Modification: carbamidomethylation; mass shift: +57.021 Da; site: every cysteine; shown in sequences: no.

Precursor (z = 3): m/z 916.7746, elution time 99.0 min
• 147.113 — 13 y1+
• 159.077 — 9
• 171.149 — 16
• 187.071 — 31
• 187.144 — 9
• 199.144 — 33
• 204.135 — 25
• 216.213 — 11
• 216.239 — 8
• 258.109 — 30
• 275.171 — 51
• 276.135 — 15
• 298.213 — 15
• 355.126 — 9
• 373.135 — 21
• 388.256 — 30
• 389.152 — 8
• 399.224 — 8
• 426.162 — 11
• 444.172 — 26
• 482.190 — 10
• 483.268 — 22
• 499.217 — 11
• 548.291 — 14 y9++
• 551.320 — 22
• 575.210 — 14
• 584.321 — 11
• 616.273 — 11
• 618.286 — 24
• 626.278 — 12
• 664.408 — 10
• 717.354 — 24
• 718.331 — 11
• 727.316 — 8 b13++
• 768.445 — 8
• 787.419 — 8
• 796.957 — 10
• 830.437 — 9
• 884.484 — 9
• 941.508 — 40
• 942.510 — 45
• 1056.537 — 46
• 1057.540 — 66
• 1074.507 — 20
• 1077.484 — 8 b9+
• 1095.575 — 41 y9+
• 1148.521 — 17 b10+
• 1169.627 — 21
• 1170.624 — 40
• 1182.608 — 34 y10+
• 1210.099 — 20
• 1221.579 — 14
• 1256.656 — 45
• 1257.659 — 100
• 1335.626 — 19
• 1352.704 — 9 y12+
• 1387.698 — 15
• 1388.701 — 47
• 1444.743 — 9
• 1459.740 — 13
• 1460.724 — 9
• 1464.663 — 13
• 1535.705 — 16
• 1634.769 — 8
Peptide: VYFHPM(+15.99)TNAATM(+15.99)GLSPEDFLTFVK (probable, 90%)
Elemental formula: C126H186N28O37S2
Calculated monoisotopic mass: 2747.2975 Da
Bonds covered: 7 of 23
Taxon: Bos taurus
Order not shown by the fragments: V1-A9, T11-M12, P16-V23
Another precursor seems to contribute: GEADAMSLDGGYLYIAGK, 2+, precursor 915.93. Ions: b2+ 187.071, y2+ 204.135, b3+ 258.109, y3+ 275.171, b4+ 373.135, y4+ 388.256, b5+ 444.172, y5+ 551.320, b6+ 575.210, y6+ 664.408, y8+ 884.484, y9+ 941.508, y10+ 1056.537, y11+ 1169.627, y12+ 1256.656, y13+ 1387.698

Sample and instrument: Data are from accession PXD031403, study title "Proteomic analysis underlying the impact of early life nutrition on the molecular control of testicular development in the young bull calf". Sample origin: Bos taurus. Sample conditions: material: testes parenchyma. Proteolysis was carried out with trypsin. Spectra were acquired by HCD fragmentation; the instrument was Q Exactive.